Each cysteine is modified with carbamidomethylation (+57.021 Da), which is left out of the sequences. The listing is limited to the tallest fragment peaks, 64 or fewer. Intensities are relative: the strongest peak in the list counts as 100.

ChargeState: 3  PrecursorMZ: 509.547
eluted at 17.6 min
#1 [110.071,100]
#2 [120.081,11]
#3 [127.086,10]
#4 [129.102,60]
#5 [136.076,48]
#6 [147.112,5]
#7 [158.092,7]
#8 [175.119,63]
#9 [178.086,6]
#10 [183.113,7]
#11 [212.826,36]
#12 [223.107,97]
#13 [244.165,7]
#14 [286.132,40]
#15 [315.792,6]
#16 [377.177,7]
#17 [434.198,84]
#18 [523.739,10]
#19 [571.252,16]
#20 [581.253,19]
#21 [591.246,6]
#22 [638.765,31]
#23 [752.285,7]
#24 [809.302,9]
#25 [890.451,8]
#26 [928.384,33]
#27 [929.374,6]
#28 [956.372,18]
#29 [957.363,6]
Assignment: SYDDRDGFHGSDR, probability 0.99
Modified residues: none; Matched intensity: 74%; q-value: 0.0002; Protein match: Uncharacterized protein (DPMN_181086, A0A9D4DD59); Protein's organism: Dreissena polymorpha; Order taken from the database: S1-Y2, R5-D6, S11-D12
Ion assignments:
* 175.119 = y1
* 377.177 = y3
* 434.198 = y4
* 571.252 = y5
* 286.132 = y5++
* 523.739 = y9++
* 581.253 = y10++
* 638.765 = y11++
* 752.285 = b6
* 809.302 = b7
* 956.372 = b8
* 158.092 = y1-NH3
* 223.107 = a2
* 110.071 = imm. H
* 120.081 = imm. F
* 136.076 = imm. Y

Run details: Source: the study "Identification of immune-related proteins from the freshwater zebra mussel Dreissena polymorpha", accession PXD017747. The sample analysed here came from Dreissena polymorpha. Protein cleavage by trypsin. Instrument for these spectra: Q Exactive HF.